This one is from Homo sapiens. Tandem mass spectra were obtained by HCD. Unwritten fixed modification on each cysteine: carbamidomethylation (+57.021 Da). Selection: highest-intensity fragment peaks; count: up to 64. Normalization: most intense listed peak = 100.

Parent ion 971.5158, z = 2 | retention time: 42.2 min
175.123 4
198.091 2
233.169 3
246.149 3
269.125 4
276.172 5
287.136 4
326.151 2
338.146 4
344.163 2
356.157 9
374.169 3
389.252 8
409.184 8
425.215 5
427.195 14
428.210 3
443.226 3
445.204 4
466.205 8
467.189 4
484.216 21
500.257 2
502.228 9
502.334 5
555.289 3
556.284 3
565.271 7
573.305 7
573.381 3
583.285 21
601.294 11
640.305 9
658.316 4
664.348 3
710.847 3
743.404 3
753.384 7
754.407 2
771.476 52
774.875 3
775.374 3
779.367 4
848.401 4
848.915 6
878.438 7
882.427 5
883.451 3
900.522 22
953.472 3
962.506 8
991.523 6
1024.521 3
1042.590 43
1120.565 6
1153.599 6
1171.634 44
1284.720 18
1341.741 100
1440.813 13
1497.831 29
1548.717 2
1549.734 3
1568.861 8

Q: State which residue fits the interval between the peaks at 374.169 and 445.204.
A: The gap is 71.035, which matches alanine (A), residue mass 71.037.

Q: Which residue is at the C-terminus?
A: The residue is arginine (R).

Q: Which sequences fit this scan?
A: SAGGTAGVGLEAAEPTALLTR (very high, 99%)

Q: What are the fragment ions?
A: 276.172: y2 | 287.136: int(AGGT) | 356.157: b5-H2O | 374.169: b5 | 389.252: y3 | 427.195: b6-H2O | 445.204: b6 | 484.216: b7-H2O | 502.228: b7 | 502.334: y4 | 573.305: a8 | 573.381: y5 | 583.285: b8-H2O | 601.294: b8 | 640.305: b9-H2O | 658.316: b9 | 753.384: b10-H2O | 771.476: y7 | 882.427: b11-H2O | 900.522: y8 | 953.472: b12-H2O | 962.506: p-H2O²⁺ | 1024.521: b13-H2O | 1042.590: y10 | 1171.634: y11 | 1284.720: y12 | 1341.741: y13 | 1440.813: y14 | 1497.831: y15 | 1568.861: y16

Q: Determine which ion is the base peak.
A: The peak at m/z 1341.741 belongs to y13, i.e. the last 13 residues (GLEAAEPTALLTR), charge 1+.